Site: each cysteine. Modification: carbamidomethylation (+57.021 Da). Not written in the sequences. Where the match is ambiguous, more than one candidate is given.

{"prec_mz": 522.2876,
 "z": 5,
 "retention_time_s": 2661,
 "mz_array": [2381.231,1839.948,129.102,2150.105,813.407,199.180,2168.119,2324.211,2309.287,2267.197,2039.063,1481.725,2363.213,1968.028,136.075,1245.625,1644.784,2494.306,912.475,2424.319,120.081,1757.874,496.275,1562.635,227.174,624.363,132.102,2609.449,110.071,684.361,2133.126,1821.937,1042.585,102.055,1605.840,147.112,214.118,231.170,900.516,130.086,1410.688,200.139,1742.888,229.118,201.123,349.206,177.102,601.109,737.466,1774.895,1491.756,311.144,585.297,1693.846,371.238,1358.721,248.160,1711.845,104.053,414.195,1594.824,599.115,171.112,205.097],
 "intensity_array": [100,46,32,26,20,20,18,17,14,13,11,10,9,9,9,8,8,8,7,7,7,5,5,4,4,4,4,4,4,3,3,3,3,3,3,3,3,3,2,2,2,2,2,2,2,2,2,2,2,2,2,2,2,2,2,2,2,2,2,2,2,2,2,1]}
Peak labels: 147.112 -> y1, 248.160 -> y2, 349.206 -> y3, 496.275 -> y4, 624.363 -> y5, 900.516 -> y7, 1605.840 -> y13, 1742.888 -> y14, 1839.948 -> y15, 1968.028 -> y16, 2039.063 -> y17, 2168.119 -> y18, 2267.197 -> y19, 2324.211 -> y20, 2381.231 -> y21, 2494.306 -> y22, 227.174 -> b2, 129.102 -> y1-H2O, 130.086 -> y1-NH3, 1821.937 -> y15-H2O, 2150.105 -> y18-H2O, 2363.213 -> y21-H2O, 199.180 -> a2, 171.112 -> internal IG, 200.139 -> internal AK, 201.123 -> internal VE-CO, 214.118 -> internal GGV, 229.118 -> internal VE, 102.055 -> imm E, 104.053 -> imm M, 110.071 -> imm H, 120.081 -> imm F, 136.075 -> imm Y
Best match: IIGGVEAKPHSRPYMAYLKFTTK - 99%
Modified residues: none; Elemental formula: C121H191N31O31S; Calculated mass: 2606.4043 Da; Cleavages seen: 16 of 22; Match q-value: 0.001; From protein: Mast cell protease 2 (Mcpt2, P15119); Location: 21-43

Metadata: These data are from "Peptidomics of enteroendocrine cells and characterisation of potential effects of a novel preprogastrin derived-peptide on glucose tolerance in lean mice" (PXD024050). The sample originates from Mus musculus. Peptidomics of mouse enteroendocrine cells (FACS-purified NeuroD1/YFP-positive cells), gastrointestinal tissue and primary intestinal culture supernatants to identify novel gut-derived peptides. Designs include regional comparison along the gut, basal versus forskolin/IBMX/glucose-stimulated secretion, and lean versus high fat diet-fed mice. Selected candidate peptides were then tested in vivo for effects on glucose tolerance. Data were acquired on peptides that had not been treated with a protease. Mass spectrometer used: Q Exactive.